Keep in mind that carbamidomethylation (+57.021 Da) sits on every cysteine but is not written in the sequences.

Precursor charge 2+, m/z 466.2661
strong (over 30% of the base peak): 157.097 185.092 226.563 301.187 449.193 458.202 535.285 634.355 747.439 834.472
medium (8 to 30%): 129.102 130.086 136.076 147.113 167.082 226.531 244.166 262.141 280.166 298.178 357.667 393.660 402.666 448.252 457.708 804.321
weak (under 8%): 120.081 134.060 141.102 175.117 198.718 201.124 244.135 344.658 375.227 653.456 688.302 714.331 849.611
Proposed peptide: PSLVSFGPK (99%)
Monoisotopic mass: 930.5175 Da; Precursor mass error: +0.2 ppm; Share of listed intensity explained: 54%; Bond coverage: 8 of 8; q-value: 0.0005; Precursor neutral mass: 930.518 Da; Specificity: one end was not made by the enzyme; Residues the ladder does not order: none
Fragment matches: 147.11 -> y1 | 244.17 -> y2 | 301.19 -> y3 | 448.25 -> y4 | 535.29 -> y5 | 634.36 -> y6 | 747.44 -> y7 | 834.47 -> y8 | 185.09 -> b2 | 298.18 -> b3 | 129.10 -> y1-H2O | 130.09 -> y1-NH3 | 167.08 -> b2-H2O | 280.17 -> b3-H2O | 157.10 -> a2 | 201.12 -> int. SL | 120.08 -> imm(F)

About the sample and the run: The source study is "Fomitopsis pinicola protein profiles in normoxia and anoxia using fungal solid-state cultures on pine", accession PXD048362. Sample origin: Fomitopsis pinicola. Digestion enzyme: trypsin. MS/MS acquired on Orbitrap Exploris 480.